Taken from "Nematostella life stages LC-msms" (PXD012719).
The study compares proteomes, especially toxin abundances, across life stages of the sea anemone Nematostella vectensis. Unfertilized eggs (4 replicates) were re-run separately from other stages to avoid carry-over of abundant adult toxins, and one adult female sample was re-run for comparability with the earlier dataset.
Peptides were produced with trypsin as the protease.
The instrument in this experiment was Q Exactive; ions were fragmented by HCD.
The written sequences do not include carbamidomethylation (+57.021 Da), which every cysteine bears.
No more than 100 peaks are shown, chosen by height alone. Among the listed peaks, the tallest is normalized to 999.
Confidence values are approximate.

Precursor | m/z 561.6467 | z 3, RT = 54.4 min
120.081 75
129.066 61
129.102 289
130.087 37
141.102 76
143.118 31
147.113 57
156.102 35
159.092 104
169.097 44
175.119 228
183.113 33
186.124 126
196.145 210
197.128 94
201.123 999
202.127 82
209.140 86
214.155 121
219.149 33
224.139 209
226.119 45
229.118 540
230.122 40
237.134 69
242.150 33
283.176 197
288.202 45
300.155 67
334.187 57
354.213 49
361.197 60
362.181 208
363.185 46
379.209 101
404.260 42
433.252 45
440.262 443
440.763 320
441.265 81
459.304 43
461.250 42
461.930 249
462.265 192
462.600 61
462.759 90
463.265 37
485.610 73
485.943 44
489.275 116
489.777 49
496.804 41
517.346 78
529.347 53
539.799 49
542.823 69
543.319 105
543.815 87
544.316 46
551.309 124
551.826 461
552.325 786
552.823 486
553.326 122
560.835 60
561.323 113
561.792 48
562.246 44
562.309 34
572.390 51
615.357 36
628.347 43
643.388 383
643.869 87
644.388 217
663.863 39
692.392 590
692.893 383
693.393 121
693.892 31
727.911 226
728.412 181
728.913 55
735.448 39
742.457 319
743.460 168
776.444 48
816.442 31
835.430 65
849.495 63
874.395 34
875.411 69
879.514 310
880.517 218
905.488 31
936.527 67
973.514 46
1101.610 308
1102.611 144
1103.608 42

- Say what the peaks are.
  y1-H2O 129.10
y1-NH3 130.09
y1 147.11
a2 201.12
a2 isotope 202.13
internal-APG 226.12
b2 229.12
b2 isotope 230.12
internal-PGK 283.18
b3 300.16
internal-APGK 354.21
y3 404.26
y12+++ 461.93
y12+++ isotope 462.27
y12+++ 2nd isotope 462.60
y13+++ 485.61
y13+++ isotope 485.94
y4 517.35
y9++ 551.31
y10++ 615.36
y11++ 643.87
y12++ 692.39
y12++ isotope 692.89
y12++ 2nd isotope 693.39
y12++ 3rd isotope 693.89
y13++ 727.91
y13++ isotope 728.41
y13++ 2nd isotope 728.91
y6 776.44
y7 905.49
y9 1101.61
y9 isotope 1102.61
y9 2nd isotope 1103.61

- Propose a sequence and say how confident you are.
  DIAPGKPVECVITRK (0.99)